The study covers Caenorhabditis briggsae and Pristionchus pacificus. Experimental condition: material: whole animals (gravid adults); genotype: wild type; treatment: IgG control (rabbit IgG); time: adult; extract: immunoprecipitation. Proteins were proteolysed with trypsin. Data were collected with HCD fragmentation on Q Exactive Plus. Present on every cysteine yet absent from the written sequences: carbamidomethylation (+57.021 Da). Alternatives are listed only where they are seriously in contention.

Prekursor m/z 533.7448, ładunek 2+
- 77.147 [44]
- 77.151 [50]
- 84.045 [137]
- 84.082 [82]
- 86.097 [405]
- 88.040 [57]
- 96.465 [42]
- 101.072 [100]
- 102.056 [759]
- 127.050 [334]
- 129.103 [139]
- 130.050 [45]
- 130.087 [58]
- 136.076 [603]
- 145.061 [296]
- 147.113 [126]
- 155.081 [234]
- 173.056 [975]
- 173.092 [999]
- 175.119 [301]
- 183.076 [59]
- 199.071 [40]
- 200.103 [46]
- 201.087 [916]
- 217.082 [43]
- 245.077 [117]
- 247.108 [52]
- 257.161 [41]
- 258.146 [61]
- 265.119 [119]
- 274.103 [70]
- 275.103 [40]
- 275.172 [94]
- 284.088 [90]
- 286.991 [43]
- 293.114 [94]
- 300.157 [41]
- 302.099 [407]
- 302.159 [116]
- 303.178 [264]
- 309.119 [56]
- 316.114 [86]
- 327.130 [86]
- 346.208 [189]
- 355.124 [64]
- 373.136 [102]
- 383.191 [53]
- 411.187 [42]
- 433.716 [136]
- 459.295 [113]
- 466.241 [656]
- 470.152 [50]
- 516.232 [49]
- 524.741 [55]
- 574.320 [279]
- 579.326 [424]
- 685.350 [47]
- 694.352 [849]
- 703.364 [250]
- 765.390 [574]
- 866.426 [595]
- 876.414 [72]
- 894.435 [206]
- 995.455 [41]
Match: GDEADLYQR
Reliability: very high, 99%
Also possible: -
Modified residues: none; Calculated mass: 1065.4727 Da; Matched intensity: 72%; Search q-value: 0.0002; Taxon: Pristionchus pacificus; Precursor neutral mass: 1065.475 Da
Peaks accounted for: y1 at 175.119 | y2 at 303.178 | y3 at 466.241 | y4 at 579.326 | y5 at 694.352 | y6 at 765.390 | y7 at 894.435 | b2 at 173.056 | b3 at 302.099 | b4 at 373.136 | y7-H2O at 876.414 | b3-H2O at 284.088 | b4-H2O at 355.124 | b5-H2O at 470.152 | a2 at 145.061 | a3 at 274.103 | prec-H2O++ at 524.741 | int(EA-CO) at 173.092 | int(EA-H2O) at 183.076 | int(EA) at 201.087 | int(DE-CO) at 217.082 | int(DE) at 245.077 | int(ADL) at 300.157 | int(DEA) at 316.114 | Imm-E-H2O at 84.045 | Imm-L/I at 86.097 | Imm-D at 88.040 | Imm-Q at 101.072 | Imm-E at 102.056 | Imm-Y at 136.076